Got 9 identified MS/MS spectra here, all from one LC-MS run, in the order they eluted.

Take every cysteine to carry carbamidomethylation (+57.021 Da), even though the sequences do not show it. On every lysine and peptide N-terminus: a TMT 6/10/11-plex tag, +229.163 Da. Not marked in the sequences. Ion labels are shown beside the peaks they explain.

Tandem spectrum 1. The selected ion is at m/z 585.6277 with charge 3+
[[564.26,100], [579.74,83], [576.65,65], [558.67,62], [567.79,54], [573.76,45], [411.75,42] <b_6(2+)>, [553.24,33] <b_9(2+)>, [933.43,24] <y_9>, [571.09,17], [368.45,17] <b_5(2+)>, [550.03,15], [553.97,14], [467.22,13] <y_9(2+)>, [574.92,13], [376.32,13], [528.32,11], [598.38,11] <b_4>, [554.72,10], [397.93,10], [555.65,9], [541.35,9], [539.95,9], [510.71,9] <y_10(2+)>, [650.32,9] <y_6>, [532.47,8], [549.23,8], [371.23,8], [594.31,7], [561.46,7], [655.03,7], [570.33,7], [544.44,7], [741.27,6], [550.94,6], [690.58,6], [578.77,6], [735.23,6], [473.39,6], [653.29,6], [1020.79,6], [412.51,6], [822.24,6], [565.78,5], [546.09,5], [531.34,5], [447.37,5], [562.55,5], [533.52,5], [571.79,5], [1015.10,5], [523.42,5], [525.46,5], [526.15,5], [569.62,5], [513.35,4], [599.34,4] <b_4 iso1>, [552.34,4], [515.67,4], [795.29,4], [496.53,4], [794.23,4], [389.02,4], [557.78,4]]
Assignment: VTPAHSPADAEM[Oxidation]GAR (prob. 90%)
PTMs: oxidation on M12
Share of listed intensity explained: 18%
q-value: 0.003
Organism: Homo sapiens
Stretches of unproven order: V1-A4, P7-D9, A10-R15

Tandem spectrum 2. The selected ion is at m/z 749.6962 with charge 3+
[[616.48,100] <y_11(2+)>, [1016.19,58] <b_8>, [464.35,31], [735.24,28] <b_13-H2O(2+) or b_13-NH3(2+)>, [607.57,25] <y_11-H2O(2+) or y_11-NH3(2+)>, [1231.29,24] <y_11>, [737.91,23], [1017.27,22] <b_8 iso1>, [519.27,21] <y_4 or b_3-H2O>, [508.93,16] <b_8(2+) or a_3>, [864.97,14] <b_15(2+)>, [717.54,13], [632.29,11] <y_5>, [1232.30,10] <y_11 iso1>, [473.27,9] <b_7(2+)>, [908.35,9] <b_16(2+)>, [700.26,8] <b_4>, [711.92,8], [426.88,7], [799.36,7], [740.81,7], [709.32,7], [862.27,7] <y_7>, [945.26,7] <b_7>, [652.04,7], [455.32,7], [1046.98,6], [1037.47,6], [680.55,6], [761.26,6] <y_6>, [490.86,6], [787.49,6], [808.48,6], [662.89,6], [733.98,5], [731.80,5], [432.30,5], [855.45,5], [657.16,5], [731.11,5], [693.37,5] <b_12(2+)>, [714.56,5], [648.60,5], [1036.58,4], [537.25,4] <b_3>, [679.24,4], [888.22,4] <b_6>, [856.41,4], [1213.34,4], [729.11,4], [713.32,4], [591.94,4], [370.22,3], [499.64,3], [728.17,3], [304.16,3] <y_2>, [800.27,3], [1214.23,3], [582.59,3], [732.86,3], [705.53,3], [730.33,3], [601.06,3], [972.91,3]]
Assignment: GSYYSTGAPSGQTELSQER (prob. 99%)
PTMs: only the fixed ones
Share of listed intensity explained: 60%
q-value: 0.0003
Organism: Homo sapiens
Stretches of unproven order: G1-Y3, S5-T6, P9-Q12, E18-R19

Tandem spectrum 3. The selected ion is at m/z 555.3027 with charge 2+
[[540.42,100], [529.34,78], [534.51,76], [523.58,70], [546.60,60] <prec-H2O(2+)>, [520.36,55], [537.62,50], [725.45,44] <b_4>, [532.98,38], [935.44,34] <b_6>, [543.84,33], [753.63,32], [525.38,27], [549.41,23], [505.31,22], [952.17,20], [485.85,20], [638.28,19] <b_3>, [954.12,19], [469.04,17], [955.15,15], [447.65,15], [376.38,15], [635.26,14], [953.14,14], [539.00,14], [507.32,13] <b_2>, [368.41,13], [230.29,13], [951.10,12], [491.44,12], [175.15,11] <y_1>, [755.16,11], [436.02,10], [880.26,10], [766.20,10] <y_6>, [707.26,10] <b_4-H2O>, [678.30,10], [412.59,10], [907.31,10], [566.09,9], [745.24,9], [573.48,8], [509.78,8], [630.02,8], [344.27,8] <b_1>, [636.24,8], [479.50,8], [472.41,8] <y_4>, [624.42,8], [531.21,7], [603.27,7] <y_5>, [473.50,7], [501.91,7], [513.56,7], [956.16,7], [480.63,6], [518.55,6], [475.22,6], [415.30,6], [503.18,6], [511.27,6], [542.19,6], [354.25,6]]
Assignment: NYMSPLR (prob. 90%)
PTMs: only the fixed ones
Share of listed intensity explained: 18%
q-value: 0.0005
Organism: Homo sapiens
Stretches of unproven order: P5-L6

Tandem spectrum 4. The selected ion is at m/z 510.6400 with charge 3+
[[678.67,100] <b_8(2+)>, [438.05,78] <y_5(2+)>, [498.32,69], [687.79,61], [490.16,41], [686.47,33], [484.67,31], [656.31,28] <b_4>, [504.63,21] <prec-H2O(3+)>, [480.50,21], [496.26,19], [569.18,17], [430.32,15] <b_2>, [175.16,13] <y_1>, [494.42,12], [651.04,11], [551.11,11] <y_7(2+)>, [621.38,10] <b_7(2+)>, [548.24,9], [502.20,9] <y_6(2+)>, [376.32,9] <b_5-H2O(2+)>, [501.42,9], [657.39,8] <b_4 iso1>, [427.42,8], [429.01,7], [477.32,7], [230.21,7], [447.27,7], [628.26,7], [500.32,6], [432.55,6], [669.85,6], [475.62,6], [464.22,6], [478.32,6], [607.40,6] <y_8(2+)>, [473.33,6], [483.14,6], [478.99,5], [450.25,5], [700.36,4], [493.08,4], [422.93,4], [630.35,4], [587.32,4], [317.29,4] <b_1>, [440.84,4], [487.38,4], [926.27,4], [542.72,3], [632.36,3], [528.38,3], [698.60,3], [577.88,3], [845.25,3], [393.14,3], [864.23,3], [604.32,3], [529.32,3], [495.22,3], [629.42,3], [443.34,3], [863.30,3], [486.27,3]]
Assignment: SLPEINKDR (prob. 98%)
PTMs: only the fixed ones
Share of listed intensity explained: 38%
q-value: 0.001
Organism: Homo sapiens
Stretches of unproven order: I5-K7

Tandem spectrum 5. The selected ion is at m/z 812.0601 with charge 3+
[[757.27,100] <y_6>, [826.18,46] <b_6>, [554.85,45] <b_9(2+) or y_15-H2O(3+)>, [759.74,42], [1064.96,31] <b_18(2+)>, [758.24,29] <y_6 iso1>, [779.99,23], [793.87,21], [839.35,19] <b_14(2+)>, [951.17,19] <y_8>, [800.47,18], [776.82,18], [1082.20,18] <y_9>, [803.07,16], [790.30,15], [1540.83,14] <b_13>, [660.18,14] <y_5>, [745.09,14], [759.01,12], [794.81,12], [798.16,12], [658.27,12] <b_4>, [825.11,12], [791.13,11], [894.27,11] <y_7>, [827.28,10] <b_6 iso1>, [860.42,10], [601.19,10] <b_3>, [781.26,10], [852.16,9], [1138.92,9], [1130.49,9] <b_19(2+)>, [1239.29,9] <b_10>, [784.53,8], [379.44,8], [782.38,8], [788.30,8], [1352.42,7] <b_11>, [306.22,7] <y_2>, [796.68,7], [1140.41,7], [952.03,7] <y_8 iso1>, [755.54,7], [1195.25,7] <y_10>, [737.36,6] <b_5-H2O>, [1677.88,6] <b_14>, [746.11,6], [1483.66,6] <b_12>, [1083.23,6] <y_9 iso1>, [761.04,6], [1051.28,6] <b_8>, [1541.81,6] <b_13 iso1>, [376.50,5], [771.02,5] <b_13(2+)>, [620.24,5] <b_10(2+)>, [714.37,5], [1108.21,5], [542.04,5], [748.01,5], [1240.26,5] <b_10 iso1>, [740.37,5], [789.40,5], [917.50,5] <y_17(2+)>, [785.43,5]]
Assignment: ENQGPAPQGMIMGHPPQEMR (prob. 99%)
PTMs: only the fixed ones
Share of listed intensity explained: 57%
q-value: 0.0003
Organism: Homo sapiens
Stretches of unproven order: E1-Q3, P5-A6, P7-Q8, G9-M10, P16-E18

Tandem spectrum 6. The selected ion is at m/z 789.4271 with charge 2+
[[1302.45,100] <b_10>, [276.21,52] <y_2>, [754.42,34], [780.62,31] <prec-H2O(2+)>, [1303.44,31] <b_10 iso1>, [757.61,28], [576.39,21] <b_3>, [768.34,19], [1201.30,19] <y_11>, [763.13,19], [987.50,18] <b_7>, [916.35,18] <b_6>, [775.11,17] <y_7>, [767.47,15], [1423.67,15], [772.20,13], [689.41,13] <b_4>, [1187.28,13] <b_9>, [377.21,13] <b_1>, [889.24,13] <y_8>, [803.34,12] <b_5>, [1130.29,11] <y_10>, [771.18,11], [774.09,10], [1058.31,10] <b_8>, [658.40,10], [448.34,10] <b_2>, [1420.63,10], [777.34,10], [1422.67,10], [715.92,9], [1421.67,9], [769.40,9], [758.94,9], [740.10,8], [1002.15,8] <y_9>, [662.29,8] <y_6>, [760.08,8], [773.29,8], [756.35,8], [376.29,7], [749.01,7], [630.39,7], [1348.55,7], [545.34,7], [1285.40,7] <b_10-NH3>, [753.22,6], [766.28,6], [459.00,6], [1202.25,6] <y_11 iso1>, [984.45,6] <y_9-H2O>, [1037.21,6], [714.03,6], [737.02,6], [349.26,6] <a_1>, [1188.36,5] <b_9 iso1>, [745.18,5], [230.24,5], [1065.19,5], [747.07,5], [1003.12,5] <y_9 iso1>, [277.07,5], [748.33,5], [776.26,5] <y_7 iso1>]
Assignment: FAQLNLAAEDTR (prob. 99%)
PTMs: only the fixed ones
Share of listed intensity explained: 55%
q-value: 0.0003
Organism: Homo sapiens
Stretches of unproven order: T11-R12

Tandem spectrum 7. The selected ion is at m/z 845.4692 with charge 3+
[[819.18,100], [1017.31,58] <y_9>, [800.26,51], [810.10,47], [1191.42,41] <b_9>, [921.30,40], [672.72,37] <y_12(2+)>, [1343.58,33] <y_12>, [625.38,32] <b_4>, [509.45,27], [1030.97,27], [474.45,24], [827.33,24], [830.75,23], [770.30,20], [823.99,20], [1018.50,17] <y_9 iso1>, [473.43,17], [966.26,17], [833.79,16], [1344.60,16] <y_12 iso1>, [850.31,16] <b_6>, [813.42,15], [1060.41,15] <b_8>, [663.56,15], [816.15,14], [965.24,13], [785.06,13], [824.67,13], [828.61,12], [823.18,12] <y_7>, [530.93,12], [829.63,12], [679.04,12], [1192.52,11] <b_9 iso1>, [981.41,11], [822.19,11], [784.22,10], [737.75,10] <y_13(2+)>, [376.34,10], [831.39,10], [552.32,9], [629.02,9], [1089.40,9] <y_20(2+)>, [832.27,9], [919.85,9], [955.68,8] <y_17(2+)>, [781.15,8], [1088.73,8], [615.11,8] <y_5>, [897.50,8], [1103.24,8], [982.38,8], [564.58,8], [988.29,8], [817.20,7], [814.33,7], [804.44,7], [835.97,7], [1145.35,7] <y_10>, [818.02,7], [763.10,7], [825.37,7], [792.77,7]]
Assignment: QPGLPQPLMPTQPPAHALQQR (prob. 99%)
PTMs: only the fixed ones
Share of listed intensity explained: 30%
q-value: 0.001
Organism: Homo sapiens
Stretches of unproven order: P2-L4, P5-Q6, P7-L8, P10-T11, A15-H16, A17-R21

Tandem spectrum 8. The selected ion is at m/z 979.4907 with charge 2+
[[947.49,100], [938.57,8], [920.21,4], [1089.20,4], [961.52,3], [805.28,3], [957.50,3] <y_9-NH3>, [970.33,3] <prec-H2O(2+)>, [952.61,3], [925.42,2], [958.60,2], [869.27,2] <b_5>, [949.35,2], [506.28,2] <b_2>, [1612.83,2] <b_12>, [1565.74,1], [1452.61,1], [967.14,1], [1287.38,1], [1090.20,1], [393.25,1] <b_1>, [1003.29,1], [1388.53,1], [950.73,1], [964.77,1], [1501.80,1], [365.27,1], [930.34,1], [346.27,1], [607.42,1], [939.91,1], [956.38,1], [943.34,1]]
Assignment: YLTM[Oxidation]DDLTTALEGNR (prob. 90%)
PTMs: oxidation on M4
Share of listed intensity explained: 7%
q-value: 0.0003
Organism: Homo sapiens
Stretches of unproven order: T3-D5, D6-E12, G13-R15

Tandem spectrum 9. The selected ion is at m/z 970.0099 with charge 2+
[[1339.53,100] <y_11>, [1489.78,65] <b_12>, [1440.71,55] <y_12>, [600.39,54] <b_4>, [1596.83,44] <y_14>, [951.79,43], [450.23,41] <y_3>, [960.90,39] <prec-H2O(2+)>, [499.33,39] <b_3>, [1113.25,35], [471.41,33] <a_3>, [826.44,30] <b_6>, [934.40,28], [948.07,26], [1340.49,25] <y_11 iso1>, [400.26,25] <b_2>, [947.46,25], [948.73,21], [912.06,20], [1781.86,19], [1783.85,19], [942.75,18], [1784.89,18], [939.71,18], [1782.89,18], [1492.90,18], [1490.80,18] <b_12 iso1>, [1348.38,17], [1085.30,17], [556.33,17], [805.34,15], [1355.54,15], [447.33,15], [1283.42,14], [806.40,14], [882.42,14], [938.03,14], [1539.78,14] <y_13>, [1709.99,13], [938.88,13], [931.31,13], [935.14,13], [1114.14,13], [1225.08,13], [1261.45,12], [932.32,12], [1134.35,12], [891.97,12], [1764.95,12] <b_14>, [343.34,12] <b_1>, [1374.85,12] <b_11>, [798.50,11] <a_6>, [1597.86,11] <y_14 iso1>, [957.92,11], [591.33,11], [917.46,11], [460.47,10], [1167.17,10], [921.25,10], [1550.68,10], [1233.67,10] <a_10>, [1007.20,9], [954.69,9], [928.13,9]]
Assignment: LGVTPEGQSYLDQFR (prob. 99%)
PTMs: only the fixed ones
Share of listed intensity explained: 48%
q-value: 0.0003
Organism: Homo sapiens
Stretches of unproven order: P5-E6, G7-L11, Q13-F14

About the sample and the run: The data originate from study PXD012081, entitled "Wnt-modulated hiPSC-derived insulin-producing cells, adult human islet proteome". The sample was taken from Homo sapiens. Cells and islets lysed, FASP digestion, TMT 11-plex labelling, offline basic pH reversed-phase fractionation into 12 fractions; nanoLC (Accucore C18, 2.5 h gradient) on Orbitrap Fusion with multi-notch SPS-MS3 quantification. Sample details: run type: fraction series; material: hiPSC-derived pancreatic endocrine cells and adult pancreatic islets (mixed in TMT pool); extract: basic pH reversed-phase peptide fraction. Digestion of the proteins employed trypsin. Mass spectrometer: Orbitrap Fusion. Fragmentation method: CID. Fragment tolerance: 0.5 m/z.